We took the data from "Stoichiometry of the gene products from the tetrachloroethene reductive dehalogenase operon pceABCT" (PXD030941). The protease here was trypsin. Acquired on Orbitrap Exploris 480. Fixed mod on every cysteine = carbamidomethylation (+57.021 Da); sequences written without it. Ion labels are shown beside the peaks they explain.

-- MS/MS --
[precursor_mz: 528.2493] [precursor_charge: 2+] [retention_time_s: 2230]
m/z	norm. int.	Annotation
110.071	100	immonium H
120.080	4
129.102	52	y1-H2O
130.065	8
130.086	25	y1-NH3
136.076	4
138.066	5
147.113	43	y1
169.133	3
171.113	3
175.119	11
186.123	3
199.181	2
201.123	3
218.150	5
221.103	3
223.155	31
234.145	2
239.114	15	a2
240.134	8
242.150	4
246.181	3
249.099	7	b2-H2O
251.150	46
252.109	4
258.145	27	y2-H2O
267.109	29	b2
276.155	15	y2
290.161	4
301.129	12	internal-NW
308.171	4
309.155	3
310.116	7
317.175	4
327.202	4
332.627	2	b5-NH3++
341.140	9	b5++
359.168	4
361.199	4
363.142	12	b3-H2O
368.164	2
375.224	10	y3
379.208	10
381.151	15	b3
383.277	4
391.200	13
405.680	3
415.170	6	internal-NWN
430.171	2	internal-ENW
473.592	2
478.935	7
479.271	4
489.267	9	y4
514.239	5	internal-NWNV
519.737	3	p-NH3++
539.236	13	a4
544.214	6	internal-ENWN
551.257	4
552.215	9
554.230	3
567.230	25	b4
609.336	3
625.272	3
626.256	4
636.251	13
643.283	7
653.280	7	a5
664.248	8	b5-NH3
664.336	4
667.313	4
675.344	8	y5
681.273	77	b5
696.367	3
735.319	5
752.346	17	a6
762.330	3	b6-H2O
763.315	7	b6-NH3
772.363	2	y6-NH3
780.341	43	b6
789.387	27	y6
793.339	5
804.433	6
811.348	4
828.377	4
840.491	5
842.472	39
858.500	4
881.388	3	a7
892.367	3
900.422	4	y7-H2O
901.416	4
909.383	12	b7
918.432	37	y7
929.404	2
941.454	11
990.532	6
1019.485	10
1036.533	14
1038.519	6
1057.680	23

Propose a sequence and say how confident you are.
#1 HENWNVEK [confident]
Probably mixed in: IGDHQLPM[Oxidation]K, charge 2, m/z 527.77; its peaks: b2 at 171.113, y3 at 391.200, b5 at 551.257, b6 at 664.336, y8 at 941.454